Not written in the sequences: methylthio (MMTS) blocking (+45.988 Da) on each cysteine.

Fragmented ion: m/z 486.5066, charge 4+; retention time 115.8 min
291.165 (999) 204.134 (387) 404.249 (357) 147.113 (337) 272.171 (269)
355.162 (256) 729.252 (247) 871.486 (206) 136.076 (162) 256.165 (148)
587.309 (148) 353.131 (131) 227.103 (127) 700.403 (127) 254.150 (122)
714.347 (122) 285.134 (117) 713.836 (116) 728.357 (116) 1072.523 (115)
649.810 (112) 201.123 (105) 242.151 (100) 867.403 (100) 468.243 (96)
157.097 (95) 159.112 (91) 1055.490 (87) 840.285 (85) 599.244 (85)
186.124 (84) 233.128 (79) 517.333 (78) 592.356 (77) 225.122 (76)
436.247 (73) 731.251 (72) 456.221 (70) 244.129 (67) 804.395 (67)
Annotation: 147.113: y1 +K, 204.134: y2 +G, 291.165: y3 +S, 404.249: y4 +I, 517.333: y5 +L, 871.486: y8 +PEQ, 436.247: y8^2, 1072.523: b9, 649.810: b11^2 +PE, 713.836: b12^2 +Q, 186.124: y2-H2O, 1055.490: b9-NH3, 201.123: int IS, 227.103: int PE, 242.151: int QL, 244.129: int KD, 285.134: int FH, 355.162: int PEQ, 468.243: int PEQL, 136.076: immonium Y
What it could be: {"NGPYKDLFHPEQLISGK": "confident, 99%"}
Mods: none; Formula: C89H135N23O26; Monoisotopic mass: 1941.9949 Da; Matched intensity: 63%; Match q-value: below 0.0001; Precursor neutral mass: 1941.997 Da

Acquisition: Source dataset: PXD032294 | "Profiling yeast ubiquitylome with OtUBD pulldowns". Sample from Saccharomyces cerevisiae. Experimental condition: material: whole cell lysate, affinity pulldown eluate; medium: YPD; time: mid-exponential phase. Digestion protease: trypsin. The instrument used was Q Exactive.